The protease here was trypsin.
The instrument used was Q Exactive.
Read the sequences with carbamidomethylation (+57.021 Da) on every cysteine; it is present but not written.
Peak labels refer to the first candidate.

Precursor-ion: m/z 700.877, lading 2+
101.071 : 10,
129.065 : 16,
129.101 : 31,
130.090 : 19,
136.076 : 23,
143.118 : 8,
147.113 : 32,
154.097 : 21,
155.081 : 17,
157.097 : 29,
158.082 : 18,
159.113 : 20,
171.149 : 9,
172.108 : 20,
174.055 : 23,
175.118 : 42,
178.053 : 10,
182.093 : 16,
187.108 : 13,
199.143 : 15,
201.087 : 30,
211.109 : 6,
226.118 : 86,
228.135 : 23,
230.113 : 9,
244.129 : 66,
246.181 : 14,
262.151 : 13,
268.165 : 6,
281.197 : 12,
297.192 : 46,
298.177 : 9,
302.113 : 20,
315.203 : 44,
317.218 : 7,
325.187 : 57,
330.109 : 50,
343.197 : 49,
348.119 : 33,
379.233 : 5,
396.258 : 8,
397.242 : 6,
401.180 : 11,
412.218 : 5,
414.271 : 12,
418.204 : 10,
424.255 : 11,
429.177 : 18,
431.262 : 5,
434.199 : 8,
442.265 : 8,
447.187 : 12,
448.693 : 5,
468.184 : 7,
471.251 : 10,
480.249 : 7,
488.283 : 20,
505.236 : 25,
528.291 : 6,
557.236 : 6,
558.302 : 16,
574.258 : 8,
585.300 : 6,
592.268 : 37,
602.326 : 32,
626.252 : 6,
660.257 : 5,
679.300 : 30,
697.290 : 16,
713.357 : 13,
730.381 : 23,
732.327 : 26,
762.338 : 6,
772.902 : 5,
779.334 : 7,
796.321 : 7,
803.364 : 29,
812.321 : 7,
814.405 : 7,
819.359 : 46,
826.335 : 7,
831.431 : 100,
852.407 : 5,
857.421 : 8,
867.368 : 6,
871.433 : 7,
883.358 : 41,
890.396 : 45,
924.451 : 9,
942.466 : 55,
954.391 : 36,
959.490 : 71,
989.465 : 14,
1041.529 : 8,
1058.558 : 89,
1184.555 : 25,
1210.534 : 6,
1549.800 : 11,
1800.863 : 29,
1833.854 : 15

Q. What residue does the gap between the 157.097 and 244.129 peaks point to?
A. The distance between the peaks is 87.032, which fits the residue mass of serine (S), 87.032.

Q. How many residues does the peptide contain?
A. 14 residues long.

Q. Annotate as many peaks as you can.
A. 147.113 (y1 +K), 246.181 (y2 +V), 317.218 (y3 +A), 431.262 (y4 +N), 488.283 (y5 +G), 602.326 (y6 +N), 730.381 (y7 +Q), 831.431 (y8 +T), 959.490 (y9 +Q), 480.249 (y9++), 1058.558 (y10 +V), 157.097 (b2 +VG), 244.129 (b3 +S), 343.197 (b4 +V), 442.265 (b5 +V), 471.251 (y5-NH3), 585.300 (y6-NH3), 713.357 (y7-NH3), 814.405 (y8-NH3), 942.466 (y9-NH3), 1041.529 (y10-NH3), 226.118 (b3-H2O), 325.187 (b4-H2O), 424.255 (b5-H2O), 129.101 (a2), 315.203 (a4), 414.271 (a5), 401.180 (int. TQNG), 101.071 (imm. Q)

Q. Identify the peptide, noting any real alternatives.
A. VGSVVQTQNGNAVK
Match confidence: confident

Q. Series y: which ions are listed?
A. y1, y2, y3, y4, y5, y6, y7, y8, y9 and y10.